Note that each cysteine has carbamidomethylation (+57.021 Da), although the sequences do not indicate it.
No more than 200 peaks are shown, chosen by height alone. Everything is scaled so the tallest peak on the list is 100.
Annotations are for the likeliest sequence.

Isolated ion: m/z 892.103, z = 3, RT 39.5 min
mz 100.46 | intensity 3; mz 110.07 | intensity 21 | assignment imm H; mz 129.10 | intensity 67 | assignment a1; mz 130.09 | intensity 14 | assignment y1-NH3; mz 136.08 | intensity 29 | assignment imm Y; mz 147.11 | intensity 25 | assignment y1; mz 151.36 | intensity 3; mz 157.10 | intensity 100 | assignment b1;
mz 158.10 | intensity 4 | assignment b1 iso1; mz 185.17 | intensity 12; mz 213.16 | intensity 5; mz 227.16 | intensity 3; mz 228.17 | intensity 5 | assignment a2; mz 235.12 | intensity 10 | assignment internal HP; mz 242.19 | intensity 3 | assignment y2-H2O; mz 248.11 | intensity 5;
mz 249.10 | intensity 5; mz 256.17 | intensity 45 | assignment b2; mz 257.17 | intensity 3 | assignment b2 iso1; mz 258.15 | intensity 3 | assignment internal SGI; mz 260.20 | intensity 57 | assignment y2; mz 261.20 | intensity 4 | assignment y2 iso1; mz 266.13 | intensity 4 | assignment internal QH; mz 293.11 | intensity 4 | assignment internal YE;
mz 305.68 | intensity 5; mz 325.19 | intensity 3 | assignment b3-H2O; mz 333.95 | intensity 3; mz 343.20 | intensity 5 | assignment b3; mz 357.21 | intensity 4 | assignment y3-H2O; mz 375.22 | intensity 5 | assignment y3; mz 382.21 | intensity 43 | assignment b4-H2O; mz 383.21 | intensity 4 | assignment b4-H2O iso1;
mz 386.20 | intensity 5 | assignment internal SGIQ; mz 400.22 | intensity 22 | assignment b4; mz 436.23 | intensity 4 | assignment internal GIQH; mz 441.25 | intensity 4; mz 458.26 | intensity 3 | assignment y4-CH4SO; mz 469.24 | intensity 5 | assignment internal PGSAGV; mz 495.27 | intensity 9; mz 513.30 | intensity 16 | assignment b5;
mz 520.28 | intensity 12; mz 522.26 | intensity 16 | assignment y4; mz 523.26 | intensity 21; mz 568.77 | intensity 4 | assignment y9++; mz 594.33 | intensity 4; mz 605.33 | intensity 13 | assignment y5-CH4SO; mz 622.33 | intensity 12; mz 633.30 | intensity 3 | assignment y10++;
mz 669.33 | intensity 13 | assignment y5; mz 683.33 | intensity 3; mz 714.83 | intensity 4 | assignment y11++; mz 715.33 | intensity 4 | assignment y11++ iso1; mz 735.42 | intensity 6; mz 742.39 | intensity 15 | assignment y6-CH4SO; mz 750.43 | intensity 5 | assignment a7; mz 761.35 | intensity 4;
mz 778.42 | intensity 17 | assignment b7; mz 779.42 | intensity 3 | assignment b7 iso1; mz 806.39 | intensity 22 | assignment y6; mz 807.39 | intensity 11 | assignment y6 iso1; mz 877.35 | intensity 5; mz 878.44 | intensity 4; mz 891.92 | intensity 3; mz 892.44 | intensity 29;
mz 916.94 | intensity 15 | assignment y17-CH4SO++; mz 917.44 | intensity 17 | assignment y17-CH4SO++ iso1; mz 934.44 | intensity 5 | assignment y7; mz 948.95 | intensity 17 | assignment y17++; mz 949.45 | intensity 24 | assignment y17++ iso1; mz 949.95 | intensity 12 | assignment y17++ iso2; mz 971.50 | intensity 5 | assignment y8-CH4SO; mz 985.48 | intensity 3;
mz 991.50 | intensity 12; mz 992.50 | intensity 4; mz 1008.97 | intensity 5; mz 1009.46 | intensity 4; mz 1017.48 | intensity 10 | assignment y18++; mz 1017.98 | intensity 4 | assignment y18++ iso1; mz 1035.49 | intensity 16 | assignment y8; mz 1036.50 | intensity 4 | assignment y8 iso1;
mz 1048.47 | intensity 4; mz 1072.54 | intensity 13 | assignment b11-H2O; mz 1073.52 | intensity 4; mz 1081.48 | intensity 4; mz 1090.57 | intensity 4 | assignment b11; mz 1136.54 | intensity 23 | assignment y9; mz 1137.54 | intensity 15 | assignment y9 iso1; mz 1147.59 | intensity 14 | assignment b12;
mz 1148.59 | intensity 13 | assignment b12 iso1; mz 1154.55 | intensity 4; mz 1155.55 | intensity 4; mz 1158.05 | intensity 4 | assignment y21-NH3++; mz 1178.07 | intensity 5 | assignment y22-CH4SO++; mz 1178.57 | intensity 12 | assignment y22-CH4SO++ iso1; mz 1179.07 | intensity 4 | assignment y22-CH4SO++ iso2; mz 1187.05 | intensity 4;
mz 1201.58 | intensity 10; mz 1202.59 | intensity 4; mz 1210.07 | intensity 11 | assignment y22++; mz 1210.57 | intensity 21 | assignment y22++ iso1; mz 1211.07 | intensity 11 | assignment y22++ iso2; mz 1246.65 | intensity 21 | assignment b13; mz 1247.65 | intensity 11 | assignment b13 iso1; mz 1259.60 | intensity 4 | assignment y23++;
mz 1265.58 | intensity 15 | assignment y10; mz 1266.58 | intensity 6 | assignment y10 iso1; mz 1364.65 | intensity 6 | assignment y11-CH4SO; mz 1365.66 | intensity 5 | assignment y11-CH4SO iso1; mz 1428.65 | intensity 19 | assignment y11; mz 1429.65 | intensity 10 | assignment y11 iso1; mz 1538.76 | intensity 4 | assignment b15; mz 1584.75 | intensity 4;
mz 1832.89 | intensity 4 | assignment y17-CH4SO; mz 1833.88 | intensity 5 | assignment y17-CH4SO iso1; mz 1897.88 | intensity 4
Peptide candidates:
1) (carb)-LVSGIQHPGSAGVYETTQHFM(ox)DIK (high)
PTMs: carbamylation on the N-terminus and oxidation on M21
Elemental formula: C117H180N32O38S
Monoisotopic mass: 2673.2857 Da
Intensity explained: 82%
Bonds covered: 20 of 23
Source protein: Protein ERGIC-53 (Lman1, Q9D0F3)
Position in protein: 424-447
Taxon: Mus musculus
Observed mass: 2673.287 Da
Order not fixed by the main ion series: P8-A11

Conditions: The sample is from Mus musculus. A biotinylated, photoreactive chemoproteomics probe mimicking the osteogenic oxysterol 20(S)-hydroxycholesterol was used to map its protein interactors in membranes of living mouse fibroblasts. Probe pulldowns with competition by 20(S)-hydroxycholesterol and related sterols were quantified by TMT multiplexing or label-free analysis. Proteins were subjected to digestion with trypsin. Fragmentation: HCD.